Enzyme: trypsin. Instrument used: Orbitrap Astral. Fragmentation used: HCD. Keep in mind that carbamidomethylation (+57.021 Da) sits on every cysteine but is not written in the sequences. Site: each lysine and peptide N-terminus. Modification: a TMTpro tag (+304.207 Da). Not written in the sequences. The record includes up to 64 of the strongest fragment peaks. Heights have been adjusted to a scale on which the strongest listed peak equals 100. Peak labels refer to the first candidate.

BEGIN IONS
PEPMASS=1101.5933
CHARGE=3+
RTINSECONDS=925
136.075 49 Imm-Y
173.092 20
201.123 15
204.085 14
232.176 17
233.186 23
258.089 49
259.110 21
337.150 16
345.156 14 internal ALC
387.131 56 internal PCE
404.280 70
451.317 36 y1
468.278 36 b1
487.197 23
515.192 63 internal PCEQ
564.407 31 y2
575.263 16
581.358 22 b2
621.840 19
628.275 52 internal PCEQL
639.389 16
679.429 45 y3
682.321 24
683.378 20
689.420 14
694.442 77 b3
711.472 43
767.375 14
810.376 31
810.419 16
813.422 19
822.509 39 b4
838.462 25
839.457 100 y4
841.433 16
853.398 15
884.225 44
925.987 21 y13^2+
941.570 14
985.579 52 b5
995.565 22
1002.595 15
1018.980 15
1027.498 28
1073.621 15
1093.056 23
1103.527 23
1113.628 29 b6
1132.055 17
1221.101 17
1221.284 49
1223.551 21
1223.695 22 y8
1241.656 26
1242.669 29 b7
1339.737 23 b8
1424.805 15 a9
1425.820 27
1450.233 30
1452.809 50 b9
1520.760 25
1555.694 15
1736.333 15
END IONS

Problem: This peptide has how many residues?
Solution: It contains 22 residues.

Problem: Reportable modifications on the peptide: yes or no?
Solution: No modifications to list.

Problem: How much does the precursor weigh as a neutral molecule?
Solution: Neutral mass = 3 × (m/z − 1.00728) = 3301.758 Da.

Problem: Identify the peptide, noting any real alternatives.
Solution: YLLQYQEPIPCEQLVTALCDIK, firm, 99%

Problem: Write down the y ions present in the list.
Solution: y1, y2, y3, y4, y8 and y13.

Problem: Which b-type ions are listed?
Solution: b1, b2, b3, b4, b5, b6, b7, b8 and b9.